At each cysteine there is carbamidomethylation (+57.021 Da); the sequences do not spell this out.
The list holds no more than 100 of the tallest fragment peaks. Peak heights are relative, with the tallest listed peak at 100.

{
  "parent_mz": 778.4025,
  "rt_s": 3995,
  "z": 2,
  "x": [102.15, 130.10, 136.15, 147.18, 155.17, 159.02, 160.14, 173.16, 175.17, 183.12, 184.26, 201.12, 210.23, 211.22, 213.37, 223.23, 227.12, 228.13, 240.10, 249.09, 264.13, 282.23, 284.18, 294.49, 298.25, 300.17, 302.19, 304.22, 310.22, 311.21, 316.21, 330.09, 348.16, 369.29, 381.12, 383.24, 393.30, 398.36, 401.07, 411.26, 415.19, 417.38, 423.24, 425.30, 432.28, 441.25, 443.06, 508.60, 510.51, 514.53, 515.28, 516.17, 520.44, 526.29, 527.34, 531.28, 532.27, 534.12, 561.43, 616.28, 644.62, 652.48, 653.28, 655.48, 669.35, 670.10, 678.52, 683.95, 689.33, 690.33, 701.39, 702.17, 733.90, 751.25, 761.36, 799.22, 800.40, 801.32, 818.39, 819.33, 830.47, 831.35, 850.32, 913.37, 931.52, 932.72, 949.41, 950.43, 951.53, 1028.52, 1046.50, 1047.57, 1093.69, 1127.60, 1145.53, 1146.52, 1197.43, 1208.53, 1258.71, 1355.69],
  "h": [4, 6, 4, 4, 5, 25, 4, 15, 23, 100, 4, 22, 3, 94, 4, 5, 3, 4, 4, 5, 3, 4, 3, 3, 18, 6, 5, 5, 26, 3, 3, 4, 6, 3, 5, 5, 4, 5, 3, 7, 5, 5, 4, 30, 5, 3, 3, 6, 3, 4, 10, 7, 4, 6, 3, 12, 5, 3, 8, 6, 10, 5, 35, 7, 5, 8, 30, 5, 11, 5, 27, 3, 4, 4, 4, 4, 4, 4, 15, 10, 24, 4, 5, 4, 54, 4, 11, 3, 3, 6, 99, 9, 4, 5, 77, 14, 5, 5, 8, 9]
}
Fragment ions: 175.17 (y_1), 304.22 (y_2), 417.38 (y_3), 531.28 (y_4), 701.39 (y_6), 830.47 (y_7), 931.52 (y_8), 1046.50 (y_9), 1145.53 (y_10), 1258.71 (y_11), 1355.69 (y_12), 678.52 (y_12^2+), 201.12 (b_2), 298.25 (b_3), 411.26 (b_4), 1028.52 (y_9-18), 1127.60 (y_10-18), 183.12 (b_2-18), 393.30 (b_4-18), 173.16 (a_2), 383.24 (a_4), 532.27 (y_4 iso1), 831.35 (y_7 iso1), 1047.57 (y_9 iso1), 1146.52 (y_10 iso1)
Best candidate: AEPIVDTEGINLER
Certainty: almost certain
Elemental formula: C66H110N18O25; Calculated mass: 1554.7890 Da; Error: +1.0 ppm; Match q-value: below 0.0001; Neutral mass: 1554.790 Da; Residues the ladder does not order: A1-E2, G9-I10

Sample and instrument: The sample originates from Salmonella phage SPN3US. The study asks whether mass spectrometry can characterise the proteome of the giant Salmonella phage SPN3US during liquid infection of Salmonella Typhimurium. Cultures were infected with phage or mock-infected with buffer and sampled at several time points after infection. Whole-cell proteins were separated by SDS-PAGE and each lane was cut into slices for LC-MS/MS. Conditions of this sample: material: cells; medium: M9CA medium with glucose. Digestion protease: trypsin. The measurements were made on Orbitrap Fusion Lumos. Expect fragment mass errors of up to 0.5 m/z.